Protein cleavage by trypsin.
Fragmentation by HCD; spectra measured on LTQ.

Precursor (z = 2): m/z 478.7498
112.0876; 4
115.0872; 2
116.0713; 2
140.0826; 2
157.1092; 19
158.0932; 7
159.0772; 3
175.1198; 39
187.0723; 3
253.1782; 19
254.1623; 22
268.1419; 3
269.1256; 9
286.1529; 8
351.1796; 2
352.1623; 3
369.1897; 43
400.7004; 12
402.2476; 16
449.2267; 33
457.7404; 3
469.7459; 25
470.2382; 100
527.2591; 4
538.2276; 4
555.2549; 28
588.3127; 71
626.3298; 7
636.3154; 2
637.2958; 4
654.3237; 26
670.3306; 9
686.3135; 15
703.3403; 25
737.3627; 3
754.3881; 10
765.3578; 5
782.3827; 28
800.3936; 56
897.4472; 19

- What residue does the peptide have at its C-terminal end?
  R (arginine).

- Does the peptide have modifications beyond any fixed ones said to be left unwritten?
  No reportable modification.

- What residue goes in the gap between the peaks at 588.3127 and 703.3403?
  They sit 115.0276 apart, and that matches aspartate (D) (residue mass 115.0269).

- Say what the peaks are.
  m/z 175.1198: y1 +R
m/z 402.2476: y3 +VQ
m/z 588.3127: y5 +GE
m/z 703.3403: y6 +D
m/z 800.3936: y7 +P
m/z 400.7004: y7++
m/z 254.1623: b2 +RP
m/z 369.1897: b3 +D
m/z 555.2549: b5 +GE
m/z 654.3237: b6 +V
m/z 782.3827: b7 +Q
m/z 157.1092: y1-H2O
m/z 158.0932: y1-NH3
m/z 286.1529: y2-NH3
m/z 686.3135: y6-NH3
m/z 351.1796: b3-H2O
m/z 352.1623: b3-NH3
m/z 538.2276: b5-NH3
m/z 269.1256: b5-H2O++
m/z 636.3154: b6-H2O
m/z 637.2958: b6-NH3
m/z 765.3578: b7-NH3
m/z 527.2591: a5
m/z 626.3298: a6
m/z 754.3881: a7
m/z 469.7459: p-H2O++
m/z 470.2382: p-NH3++
m/z 159.0772: int(GE-CO)
m/z 187.0723: int(GE)
m/z 112.0876: immonium R-NH3

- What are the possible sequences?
  1. RPDGEVQR [near certain, 99%]